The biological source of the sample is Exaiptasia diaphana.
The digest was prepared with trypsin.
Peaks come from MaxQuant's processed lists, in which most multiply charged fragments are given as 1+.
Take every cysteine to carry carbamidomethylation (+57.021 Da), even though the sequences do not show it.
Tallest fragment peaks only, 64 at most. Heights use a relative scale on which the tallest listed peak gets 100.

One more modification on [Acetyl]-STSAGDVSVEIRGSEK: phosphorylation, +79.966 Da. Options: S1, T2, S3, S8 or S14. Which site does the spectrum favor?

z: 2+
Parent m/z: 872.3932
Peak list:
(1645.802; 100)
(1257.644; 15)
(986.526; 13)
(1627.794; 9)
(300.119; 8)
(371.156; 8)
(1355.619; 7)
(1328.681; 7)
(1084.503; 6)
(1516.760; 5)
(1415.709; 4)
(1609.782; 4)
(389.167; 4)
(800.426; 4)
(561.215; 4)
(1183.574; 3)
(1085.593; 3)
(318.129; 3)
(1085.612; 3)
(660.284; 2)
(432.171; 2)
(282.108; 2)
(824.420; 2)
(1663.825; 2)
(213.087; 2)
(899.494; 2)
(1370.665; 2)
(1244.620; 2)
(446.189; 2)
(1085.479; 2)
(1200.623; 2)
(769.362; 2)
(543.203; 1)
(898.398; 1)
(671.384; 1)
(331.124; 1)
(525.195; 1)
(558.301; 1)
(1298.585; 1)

With the modification at S14, the peptide reads [Acetyl]-STSAGDVSVEIRGS[Phospho]EK. The assignment to S14 agrees with y6 at 769.362, y7 at 898.398 and b12 at 1244.620, while the assignment to S8 does not. ion(s): b4 at 389.167, y9 at 1084.503 and y12 at 1355.619 | fits: S14 | does not fit: S3. Modification at S14 explains b4 at 389.167, y9 at 1084.503 and y12 at 1355.619; modification at T2 does not.

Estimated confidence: 99%
Explained peaks: {"b2-H2O": 213.087, "b3-H2O": 300.119, "b3": 318.129, "int. SAGD": 331.124, "b4-H2O": 371.156, "b4": 389.167, "b5": 446.189, "b6-H2O": 543.203, "y5-H3PO4": 558.301, "b6": 561.215, "b7": 660.284, "y6-H3PO4": 671.384, "y6": 769.362, "y7-H3PO4": 800.426, "y7": 898.398, "y8-H3PO4": 899.494, "y9-H3PO4": 986.526, "y9": 1084.503, "y10-H3PO4": 1085.593, "y10": 1183.574, "y11-H3PO4": 1200.623, "b12": 1244.620, "y12-H3PO4": 1257.644, "y13-H3PO4": 1328.681, "y12": 1355.619, "b14-H3PO4": 1370.665, "y14-H3PO4": 1415.709, "y15-H3PO4": 1516.760}